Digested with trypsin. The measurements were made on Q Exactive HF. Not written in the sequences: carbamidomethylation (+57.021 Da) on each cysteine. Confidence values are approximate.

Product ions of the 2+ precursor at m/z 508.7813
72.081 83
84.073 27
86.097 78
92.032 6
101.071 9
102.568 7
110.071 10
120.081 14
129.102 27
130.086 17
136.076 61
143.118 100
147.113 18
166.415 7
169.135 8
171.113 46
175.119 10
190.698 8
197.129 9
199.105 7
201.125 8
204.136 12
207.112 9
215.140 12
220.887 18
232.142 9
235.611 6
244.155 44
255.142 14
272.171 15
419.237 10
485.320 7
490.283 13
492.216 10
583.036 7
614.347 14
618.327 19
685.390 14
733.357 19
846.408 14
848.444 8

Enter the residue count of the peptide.
Number of residues: 9.

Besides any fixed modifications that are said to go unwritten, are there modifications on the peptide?
No, nothing to report.

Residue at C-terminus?
That is arginine (R).

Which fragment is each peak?
* 72.081 = imm V
* 86.097 = imm L/I
* 101.071 = imm Q
* 120.081 = imm F
* 143.118 = a2
* 171.113 = b2
* 175.119 = y1
* 255.142 = y2-NH3
* 272.171 = y2
* 419.237 = y3
* 490.283 = y4
* 618.327 = y5
* 733.357 = y6

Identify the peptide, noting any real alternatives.
AVIDQAFPR (almost certain)

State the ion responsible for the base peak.
m/z 143.118 is due to a2, that is, the first 2 residues (AV), charge 1+, minus CO.

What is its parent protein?
Endo-alpha-N-acetylgalactosaminidase (SP_0368, Q2MGH6, Streptococcus pneumoniae), residues 341 to 349.

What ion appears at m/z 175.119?
m/z 175.119 is y1: the last residue (R), charge 1+.

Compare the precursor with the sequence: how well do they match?
Since the calculated m/z is 508.7798, the error works out to +2.9 ppm.